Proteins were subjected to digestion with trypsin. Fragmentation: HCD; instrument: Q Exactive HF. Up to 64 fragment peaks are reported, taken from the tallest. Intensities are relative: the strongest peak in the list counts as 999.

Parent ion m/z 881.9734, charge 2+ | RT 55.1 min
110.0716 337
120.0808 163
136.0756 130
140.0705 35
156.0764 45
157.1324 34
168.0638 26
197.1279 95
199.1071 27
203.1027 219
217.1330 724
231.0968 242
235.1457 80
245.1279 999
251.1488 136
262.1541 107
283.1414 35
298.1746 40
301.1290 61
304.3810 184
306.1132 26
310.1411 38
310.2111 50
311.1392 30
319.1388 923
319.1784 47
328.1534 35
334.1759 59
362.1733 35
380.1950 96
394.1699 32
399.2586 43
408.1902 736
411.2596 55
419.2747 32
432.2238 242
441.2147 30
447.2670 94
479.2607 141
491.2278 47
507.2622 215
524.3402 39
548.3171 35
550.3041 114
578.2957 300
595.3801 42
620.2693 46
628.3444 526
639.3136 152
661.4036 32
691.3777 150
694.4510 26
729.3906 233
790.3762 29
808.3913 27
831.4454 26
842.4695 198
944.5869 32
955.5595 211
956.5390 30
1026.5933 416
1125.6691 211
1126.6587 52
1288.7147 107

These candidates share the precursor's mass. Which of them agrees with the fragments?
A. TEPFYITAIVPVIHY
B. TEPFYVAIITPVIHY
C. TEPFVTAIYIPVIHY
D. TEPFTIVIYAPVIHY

TEPFYVAIITPVIHY, candidate B. Matched b and y fragment ions: 8 for A, 13 for B, 7 for C and 7 for D.

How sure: 0.99
Explained peaks: 110.07 = imm H; 120.08 = imm F; 136.08 = imm Y; 197.13 = int PV; 199.11 = int TP; 203.10 = a2; 217.13 = int PF-28; 231.10 = b2; 245.13 = int PF; 251.15 = int IH; 283.14 = int FY-28; 298.17 = int TPV; 301.13 = y2-18; 310.14 = b3-18; 310.21 = int PVI; 311.14 = int FY; 319.14 = y2; 328.15 = b3; 334.18 = int YVA; 399.26 = int AIIT; 408.19 = int PFY; 411.26 = int ITPV; 432.22 = y3; 447.27 = int PVIH; 507.26 = int PFYV; 578.30 = int PFYVA; 620.27 = b5-18; 628.34 = y5; 691.38 = int PFYVAI; 729.39 = y6; 790.38 = b7-18; 808.39 = b7; 831.45 = y14(2+); 842.47 = y7; 955.56 = y8; 1026.59 = y9; 1125.67 = y10; 1288.71 = y11